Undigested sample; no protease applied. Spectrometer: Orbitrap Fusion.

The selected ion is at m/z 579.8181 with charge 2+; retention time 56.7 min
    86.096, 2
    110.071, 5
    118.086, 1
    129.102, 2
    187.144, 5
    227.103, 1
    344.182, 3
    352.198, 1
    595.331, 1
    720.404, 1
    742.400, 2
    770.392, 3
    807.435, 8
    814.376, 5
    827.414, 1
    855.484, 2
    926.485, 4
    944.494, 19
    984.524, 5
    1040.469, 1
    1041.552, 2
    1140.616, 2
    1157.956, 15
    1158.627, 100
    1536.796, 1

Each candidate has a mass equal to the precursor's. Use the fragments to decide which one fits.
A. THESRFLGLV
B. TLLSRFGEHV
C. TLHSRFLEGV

TLHSRFLEGV, labeled C.

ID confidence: 99%
Fragment ions:
86.096 → L/I immonium
110.071 → H immonium
118.086 → y(1)
187.144 → a(2)
352.198 → b(3)
595.331 → b(5)
720.404 → y(6)
742.400 → b(6)
807.435 → y(7)
855.484 → b(7)
926.485 → y(8)-H2O
944.494 → y(8)
984.524 → b(8)
1041.552 → b(9)
1158.627 → precursor